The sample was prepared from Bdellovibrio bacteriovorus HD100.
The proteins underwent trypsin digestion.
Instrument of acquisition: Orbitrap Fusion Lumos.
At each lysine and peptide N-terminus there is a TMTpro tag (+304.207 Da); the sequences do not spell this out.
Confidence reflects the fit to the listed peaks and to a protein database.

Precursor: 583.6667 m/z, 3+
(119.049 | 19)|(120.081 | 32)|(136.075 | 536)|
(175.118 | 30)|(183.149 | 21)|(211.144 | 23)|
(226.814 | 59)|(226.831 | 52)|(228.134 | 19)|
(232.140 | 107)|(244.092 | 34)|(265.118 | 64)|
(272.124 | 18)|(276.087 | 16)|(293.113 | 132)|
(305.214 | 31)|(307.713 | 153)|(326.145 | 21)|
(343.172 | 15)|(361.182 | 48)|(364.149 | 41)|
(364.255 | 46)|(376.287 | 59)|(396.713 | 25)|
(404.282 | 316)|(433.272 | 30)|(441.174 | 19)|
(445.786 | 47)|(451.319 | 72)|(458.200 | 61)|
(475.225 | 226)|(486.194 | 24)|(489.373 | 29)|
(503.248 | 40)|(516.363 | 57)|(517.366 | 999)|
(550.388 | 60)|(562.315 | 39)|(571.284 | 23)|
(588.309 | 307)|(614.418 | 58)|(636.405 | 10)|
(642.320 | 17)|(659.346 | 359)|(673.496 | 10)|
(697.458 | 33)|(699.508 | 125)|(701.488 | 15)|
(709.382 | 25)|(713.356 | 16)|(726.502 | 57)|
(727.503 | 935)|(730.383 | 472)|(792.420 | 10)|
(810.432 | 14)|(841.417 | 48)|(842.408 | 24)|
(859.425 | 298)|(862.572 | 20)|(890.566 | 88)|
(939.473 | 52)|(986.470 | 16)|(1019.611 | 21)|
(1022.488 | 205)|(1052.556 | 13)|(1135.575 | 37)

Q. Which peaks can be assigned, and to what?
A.
mz,ion
175.118,y1 +R
232.140,y2 +G
361.182,y3 +E
475.225,y4 +N
588.309,y5 +L
659.346,y6 +A
730.383,y7 +A
859.425,y8 +E
1022.488,y9 +Y
1135.575,y10 +L
404.282,b1 +V
517.366,b2 +L
614.418,b3 +P
727.503,b4 +L
890.566,b5 +Y
1019.611,b6 +E
343.172,y3-H2O
458.200,y4-NH3
571.284,y5-NH3
642.320,y6-NH3
713.356,y7-NH3
841.417,y8-H2O
376.287,a1
489.373,a2
699.508,a4
862.572,a5
183.149,LP-CO internal
211.144,LP internal
228.134,LN internal
244.092,NE internal
265.118,YE-CO internal
272.124,EAA internal
293.113,YE internal
364.149,YEA internal
503.248,PLYE internal
136.075,immonium Y
305.214,whole tag

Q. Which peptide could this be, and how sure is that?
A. VLPLYEAALNEGR, probability 0.99
Likely co-fragmented peptide: QEFTELFVK/3 at m/z 583.67, with y1 451.319, y2 550.388, b2 562.315, y3 697.458, b3 709.382, b4 810.432, b5 939.473, b6 1052.556